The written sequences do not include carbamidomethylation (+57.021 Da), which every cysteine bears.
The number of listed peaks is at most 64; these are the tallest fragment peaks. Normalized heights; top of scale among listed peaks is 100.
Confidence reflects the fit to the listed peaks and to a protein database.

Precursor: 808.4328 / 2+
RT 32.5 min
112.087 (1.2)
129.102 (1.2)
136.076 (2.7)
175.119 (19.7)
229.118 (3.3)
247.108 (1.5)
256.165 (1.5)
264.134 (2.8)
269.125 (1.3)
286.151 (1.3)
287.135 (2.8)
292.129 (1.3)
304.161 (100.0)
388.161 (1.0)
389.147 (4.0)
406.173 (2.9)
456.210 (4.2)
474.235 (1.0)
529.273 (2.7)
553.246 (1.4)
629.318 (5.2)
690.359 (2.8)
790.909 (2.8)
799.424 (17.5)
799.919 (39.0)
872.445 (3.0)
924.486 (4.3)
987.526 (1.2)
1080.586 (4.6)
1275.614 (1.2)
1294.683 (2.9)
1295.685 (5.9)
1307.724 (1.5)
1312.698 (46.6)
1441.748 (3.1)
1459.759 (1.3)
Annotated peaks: 175.119 (y_1 +R) | 304.161 (y_2 +E) | 629.318 (y_5 +PLD) | 292.129 (b_2 +QY) | 406.173 (b_3 +N) | 987.526 (b_9) | 1312.698 (b_12 +PLD) | 1441.748 (b_13 +E) | 286.151 (y_2-18) | 287.135 (y_2-17) | 924.486 (y_8-17) | 1080.586 (y_10-17) | 1307.724 (y_12-17) | 388.161 (b_3-18) | 389.147 (b_3-17) | 1294.683 (b_12-18) | 1295.685 (b_12-17) | 264.134 (a_2) | 799.424 (prec-18^2) | 799.919 (prec-17^2) | 229.118 (LD internal) | 256.165 (VGV internal) | 112.087 (imm. R-17) | 136.076 (imm. Y)
Sequence: QYNLGVGVRPLDER
Probability correct: 90%
Alternative assignments: none
Molecular formula: C70H114N22O22 | Theoretical neutral mass: 1614.8478 Da | Mass error: +2.0 ppm | Bonds covered: 5 of 13 | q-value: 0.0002 | Species: Myxococcus xanthus

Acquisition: Biological source: Myxococcus xanthus DK 1622. Enzyme: trypsin. The instrument in this experiment was Q Exactive.